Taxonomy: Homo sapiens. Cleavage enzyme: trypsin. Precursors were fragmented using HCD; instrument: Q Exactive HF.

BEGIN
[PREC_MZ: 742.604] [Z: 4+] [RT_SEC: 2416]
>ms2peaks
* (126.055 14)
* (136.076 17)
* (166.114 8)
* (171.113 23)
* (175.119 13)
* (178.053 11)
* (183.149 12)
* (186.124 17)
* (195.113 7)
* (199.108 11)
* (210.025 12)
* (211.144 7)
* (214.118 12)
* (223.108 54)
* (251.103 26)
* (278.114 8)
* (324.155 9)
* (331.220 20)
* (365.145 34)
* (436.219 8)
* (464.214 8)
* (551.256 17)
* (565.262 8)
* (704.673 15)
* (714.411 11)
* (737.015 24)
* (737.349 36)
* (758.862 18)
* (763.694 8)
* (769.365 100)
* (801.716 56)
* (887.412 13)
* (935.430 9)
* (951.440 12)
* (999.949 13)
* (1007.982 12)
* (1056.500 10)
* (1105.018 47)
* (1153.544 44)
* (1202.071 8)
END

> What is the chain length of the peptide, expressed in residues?
It has 24 residues.

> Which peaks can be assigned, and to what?
  175.119 y1
  331.220 y2
  166.114 y2^2+
  758.862 y11^2+
  935.430 y14^2+
  999.949 y15^2+
  1056.500 y16^2+
  1105.018 y17^2+
  737.015 y17^3+
  1153.544 y18^2+
  769.365 y18^3+
  1202.071 y19^2+
  801.716 y19^3+
  251.103 b2
  365.145 b3
  464.214 b4
  565.262 b5
  223.108 a2
  436.219 a4
  171.113 internal TP-CO
  183.149 internal PI-CO
  186.124 internal NV-CO
  195.113 internal PP
  199.108 internal TP
  211.144 internal PI
  214.118 internal NV
  278.114 internal YN
  136.076 immonium Y
  737.349 y17^3+ isotope

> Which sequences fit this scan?
* SYNVTPPPIEESHPYYQEIYNDRR | 0.99

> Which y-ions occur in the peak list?
y1, y2, y11, y14, y15, y16, y17, y18 and y19.

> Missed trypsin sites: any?
1 missed: after R23.

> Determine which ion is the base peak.
The ion y18^3+ gives the peak at m/z 769.365; it corresponds to the last 18 residues (PPIEESHPYYQEIYNDRR), charge 3+.